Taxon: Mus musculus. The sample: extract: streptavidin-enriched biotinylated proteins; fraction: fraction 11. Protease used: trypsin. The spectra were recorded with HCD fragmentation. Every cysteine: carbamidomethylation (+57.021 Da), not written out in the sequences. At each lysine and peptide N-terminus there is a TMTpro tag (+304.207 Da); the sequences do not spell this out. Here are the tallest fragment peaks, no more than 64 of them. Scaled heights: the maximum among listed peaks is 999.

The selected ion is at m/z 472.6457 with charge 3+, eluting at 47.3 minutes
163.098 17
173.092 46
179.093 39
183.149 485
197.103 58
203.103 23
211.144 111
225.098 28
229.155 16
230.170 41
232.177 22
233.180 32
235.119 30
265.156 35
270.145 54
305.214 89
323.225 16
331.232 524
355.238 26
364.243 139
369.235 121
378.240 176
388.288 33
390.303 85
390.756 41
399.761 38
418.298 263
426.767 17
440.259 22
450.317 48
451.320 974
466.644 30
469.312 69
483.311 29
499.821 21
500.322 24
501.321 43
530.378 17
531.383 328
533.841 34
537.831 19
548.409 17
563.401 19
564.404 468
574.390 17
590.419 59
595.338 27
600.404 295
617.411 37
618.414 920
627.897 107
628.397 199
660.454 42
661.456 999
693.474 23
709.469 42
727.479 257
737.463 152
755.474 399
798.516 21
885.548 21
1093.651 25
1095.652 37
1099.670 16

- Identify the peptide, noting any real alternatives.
  ILSHPIK
Probability correct: 0.99
Alternatives: -

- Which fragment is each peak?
  183.149 (int(PI-CO)), 197.103 (int(SH-CO)), 211.144 (int(PI)), 225.098 (int(SH)), 235.119 (int(HP)), 305.214 (tag ion), 331.232 (y(3)²⁺), 369.235 (b(4)-H2O²⁺), 378.240 (b(4)²⁺), 390.303 (a(1)), 399.761 (y(4)²⁺), 418.298 (b(1)), 426.767 (b(5)²⁺), 451.320 (y(1)), 466.644 (prec-H2O³⁺), 483.311 (b(6)²⁺), 499.821 (y(6)²⁺), 500.322 (y(6)²⁺+i), 531.383 (b(2)), 564.404 (y(2)), 590.419 (a(3)), 600.404 (b(3)-H2O), 618.414 (b(3)), 661.456 (y(3)), 727.479 (a(4)), 737.463 (b(4)-H2O), 755.474 (b(4)), 798.516 (y(4)), 885.548 (y(5))

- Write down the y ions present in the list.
  y1, y2, y3, y4, y5 and y6.

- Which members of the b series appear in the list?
  b1, b2, b3, b4, b5 and b6.

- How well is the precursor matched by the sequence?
  The error is -0.3 ppm relative to the theoretical m/z of 472.6458.